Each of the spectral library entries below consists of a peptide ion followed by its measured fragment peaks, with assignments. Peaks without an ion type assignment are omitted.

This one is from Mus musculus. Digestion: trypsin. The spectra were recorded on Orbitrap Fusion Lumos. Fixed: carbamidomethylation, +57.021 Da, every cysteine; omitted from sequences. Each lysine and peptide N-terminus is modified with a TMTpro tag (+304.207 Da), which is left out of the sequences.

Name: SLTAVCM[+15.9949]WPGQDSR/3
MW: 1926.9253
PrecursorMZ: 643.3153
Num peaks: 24
158.092 8 y1-17
159.091 45 imm. W
175.119 30 y1
262.151 54 y2
305.214 34 intact tag
308.073 8 internal CM[+15.9949]
330.159 6 y6(2+)
377.178 6 y3
392.246 16 b1
398.167 8 internal PGQD
505.236 6 y4
505.330 19 b2
562.258 16 y5
588.367 28 b3-18
606.378 39 b3
649.420 10 a4
659.311 100 y6
659.404 12 b4-18
677.415 86 b4
776.484 36 b5
845.390 23 y7
928.426 12 y8-64
936.513 12 b6
1088.456 12 y9-64
Match confidence: high, 99%

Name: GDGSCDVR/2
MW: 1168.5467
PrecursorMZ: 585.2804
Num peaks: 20
112.087 2 imm. R-17
158.092 7 y1-17
175.119 28 y1
256.177 1 y2-18
257.161 9 y2-17
274.187 100 y2
276.065 4 internal CD
305.214 3 intact tag
362.236 2 b1
363.097 2 internal SCD
372.188 2 y3-17
420.118 3 internal DGSC
477.263 7 b2
532.218 1 y4-17
534.284 5 b3
593.321 2 a4
603.304 2 b4-18
621.316 5 b4
693.298 11 y6
896.373 4 b6
Match confidence: high, 99%

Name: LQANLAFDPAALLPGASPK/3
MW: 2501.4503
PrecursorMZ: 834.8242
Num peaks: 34
120.080 23 imm. F
141.102 11 internal PA-28
155.081 10 internal PG
169.097 26 internal PA
213.087 7 internal DP
226.118 11 internal PGA
240.134 28 internal PAA
274.690 6 y2(2+)
284.124 16 internal DPA
305.214 23 intact tag
313.150 7 internal PGAS
334.140 9 internal AFD
355.161 8 internal DPAA
418.298 22 b1
451.320 51 y1
546.358 24 b2
548.373 100 y2
617.394 19 b3
635.405 23 y3
706.442 6 y4
731.437 92 b4
763.463 12 y5
816.526 5 a5
842.507 7 y6-18
844.521 87 b5
860.516 80 y6
898.532 8 b6-17
915.558 80 b6
1034.635 5 a7
1062.626 32 b7
1160.628 12 b8-17
1177.653 97 b8
1274.706 15 b9
1327.724 18 b10-18
Match confidence: high, 99%